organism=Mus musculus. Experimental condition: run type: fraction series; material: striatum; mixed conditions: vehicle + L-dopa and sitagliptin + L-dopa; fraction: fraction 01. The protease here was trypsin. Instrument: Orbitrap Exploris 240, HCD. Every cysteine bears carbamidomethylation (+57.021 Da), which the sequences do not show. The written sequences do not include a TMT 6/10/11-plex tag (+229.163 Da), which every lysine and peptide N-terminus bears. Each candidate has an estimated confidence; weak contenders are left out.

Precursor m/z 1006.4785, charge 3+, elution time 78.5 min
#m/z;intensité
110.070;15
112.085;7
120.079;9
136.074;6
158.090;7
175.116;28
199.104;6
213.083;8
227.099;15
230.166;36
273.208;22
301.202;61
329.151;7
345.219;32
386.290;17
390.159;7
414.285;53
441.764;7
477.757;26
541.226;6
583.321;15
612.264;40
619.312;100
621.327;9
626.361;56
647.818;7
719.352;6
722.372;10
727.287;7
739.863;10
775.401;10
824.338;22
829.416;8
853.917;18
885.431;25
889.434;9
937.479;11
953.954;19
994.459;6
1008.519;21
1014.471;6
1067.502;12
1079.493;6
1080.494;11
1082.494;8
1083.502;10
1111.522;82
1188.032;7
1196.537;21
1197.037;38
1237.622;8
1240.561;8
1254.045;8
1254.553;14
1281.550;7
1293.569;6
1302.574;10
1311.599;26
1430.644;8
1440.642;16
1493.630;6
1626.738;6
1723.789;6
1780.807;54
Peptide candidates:
- ALPN[+0.9840]GRDAPDGPSVEAEPEYTFEGLR | confident
PTMs: deamidation on N4 | Molecular formula: C129[13C]4H202N33[15N]O46 | Monoisotopic mass: 3016.4617 Da | Precursor mass error: -15.9 ppm | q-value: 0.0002 | Protein match: Plectin (Plec, Q9QXS1) | Protein positions: 2769-2794 | Species: Mus musculus | Measured neutral mass: 3016.414 Da | Order not shown by the fragments: G5-D7, A8-D10, F22-E23, G24-L25
Interpreted peaks: 175.116 [y1 +R], 345.219 [y3 +GL], 621.327 [y5 +FE], 722.372 [y6 +T], 885.431 [y7 +Y], 1014.471 [y8 +E], 1111.522 [y9 +P], 1240.561 [y10 +E], 1311.599 [y11 +A], 1440.642 [y12 +E], 1626.738 [y14 +SV], 1723.789 [y15 +P], 1780.807 [y16 +G], 1196.537 [y22++], 1254.045 [y23++ +N[+0.9840]], 1302.574 [y24++ +P], 301.202 [b1 +A], 414.285 [b2 +L], 626.361 [b4 +PN[+0.9840]], 477.757 [b7++ +GRD], 1237.622 [b10 +APD], 619.312 [b10++], 647.818 [b11++ +G], 739.863 [b13++ +PS], 853.917 [b15++ +VE], 889.434 [b16++ +A], 953.954 [b17++ +E], 158.090 [y1-NH3], 1188.032 [y22-NH3++], 1293.569 [y24-H2O++], 937.479 [b7-NH3], 1008.519 [b8-NH3], 273.208 [a1], 386.290 [a2], 199.104 [int(EP-CO)], 213.083 [int(PN[+0.9840])], 227.099 [int(EP)], 329.151 [int(N[+0.9840]GR)], 390.159 [int(PEY)], 541.226 [int(PN[+0.9840]GRD)], 612.264 [int(PN[+0.9840]GRDA)], 112.085 [immonium R-NH3], 120.079 [immonium F], 136.074 [immonium Y], 230.166 [whole tag], 1197.037 [y22++ 13C], 1254.553 [y23++ 13C]